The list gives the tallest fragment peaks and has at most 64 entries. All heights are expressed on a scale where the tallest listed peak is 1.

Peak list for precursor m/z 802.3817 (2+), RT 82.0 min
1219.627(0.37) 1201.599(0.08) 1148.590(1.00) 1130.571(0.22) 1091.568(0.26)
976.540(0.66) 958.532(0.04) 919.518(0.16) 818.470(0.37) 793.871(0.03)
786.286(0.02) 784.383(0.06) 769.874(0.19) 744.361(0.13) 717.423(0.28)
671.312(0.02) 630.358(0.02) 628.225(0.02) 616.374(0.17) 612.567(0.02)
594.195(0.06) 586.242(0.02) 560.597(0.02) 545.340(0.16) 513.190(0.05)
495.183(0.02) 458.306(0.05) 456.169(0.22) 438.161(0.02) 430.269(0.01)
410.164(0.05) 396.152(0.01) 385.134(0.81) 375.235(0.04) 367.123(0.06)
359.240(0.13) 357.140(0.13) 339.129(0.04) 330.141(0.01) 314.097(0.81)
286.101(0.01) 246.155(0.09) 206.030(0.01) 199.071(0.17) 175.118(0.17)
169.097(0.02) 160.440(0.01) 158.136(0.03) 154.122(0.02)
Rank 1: TN[Ammonia-loss]DAAGDGTTTASVLAR
Match confidence: 75%
Alternatives: none found
Measured neutral mass: 1602.749 Da
Ion assignments:
1219.627(0.37) [y13] 1201.599(0.08) [n/a] 1148.590(1.00) [y12] 1130.571(0.22) [y12-H2O] 1091.568(0.26) [y11]
976.540(0.66) [y10] 958.532(0.04) [y10-H2O] 919.518(0.16) [y9] 818.470(0.37) [y8] 793.871(0.03) [precursor-NH3^2+]
786.286(0.02) [b9] 784.383(0.06) [n/a] 769.874(0.19) [n/a] 744.361(0.13) [n/a] 717.423(0.28) [y7]
671.312(0.02) [n/a] 630.358(0.02) [n/a] 628.225(0.02) [b7] 616.374(0.17) [y6] 612.567(0.02) [n/a]
594.195(0.06) [n/a] 586.242(0.02) [n/a] 560.597(0.02) [n/a] 545.340(0.16) [y5] 513.190(0.05) [b6]
495.183(0.02) [b6-H2O] 458.306(0.05) [y4] 456.169(0.22) [b5] 438.161(0.02) [b5-H2O] 430.269(0.01) [n/a]
410.164(0.05) [n/a] 396.152(0.01) [n/a] 385.134(0.81) [b4] 375.235(0.04) [n/a] 367.123(0.06) [b4-H2O]
359.240(0.13) [y3] 357.140(0.13) [a4] 339.129(0.04) [n/a] 330.141(0.01) [n/a] 314.097(0.81) [b3]
286.101(0.01) [a3] 246.155(0.09) [y2] 206.030(0.01) [n/a] 199.071(0.17) [b2] 175.118(0.17) [y1]
169.097(0.02) [n/a] 160.440(0.01) [n/a] 158.136(0.03) [n/a] 154.122(0.02) [n/a]

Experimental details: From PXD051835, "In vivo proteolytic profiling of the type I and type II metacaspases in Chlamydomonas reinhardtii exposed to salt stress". Organism of origin: Chlamydomonas reinhardtii. The digest was prepared with trypsin. Data acquired on Q Exactive HF.